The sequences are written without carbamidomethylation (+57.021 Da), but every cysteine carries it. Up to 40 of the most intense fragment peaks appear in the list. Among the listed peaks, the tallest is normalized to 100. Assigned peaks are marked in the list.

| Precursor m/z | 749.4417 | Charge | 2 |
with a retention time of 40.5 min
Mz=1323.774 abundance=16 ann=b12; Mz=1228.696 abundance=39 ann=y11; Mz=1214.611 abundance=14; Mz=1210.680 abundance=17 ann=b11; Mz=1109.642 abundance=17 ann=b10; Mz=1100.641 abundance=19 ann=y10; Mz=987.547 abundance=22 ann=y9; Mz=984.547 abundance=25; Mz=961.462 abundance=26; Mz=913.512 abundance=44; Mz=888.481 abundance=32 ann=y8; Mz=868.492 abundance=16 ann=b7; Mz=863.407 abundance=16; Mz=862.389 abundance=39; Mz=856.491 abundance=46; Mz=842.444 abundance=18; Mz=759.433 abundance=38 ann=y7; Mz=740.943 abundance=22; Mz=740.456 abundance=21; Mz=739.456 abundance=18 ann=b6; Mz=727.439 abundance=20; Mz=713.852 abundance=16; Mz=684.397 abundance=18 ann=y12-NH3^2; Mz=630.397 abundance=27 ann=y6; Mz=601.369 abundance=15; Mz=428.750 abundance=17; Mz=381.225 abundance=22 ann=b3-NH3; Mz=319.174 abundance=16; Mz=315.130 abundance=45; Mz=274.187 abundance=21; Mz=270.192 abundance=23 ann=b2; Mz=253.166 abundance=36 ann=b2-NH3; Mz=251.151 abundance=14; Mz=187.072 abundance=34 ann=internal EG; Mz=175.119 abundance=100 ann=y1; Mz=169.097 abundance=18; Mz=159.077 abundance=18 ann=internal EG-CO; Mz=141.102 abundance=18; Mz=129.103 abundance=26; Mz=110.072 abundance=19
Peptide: LRQLVEEGALTLR (firm, 99%)
Mods: none
Formula: C65H116N20O20
Share of listed intensity explained: 50%
Bond coverage: 9 of 12
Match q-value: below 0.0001
Protein's organism: Frankia alni
Measured neutral mass: 1496.869 Da
Residues whose order the peaks leave open: L1-R2, G8-L10

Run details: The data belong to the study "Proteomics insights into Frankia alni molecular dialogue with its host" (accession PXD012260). Sample source (organism): Frankia alni ACN14a. Sample conditions: strain: ACN14a. For digestion, trypsin was used. Acquisition instrument: Q Exactive.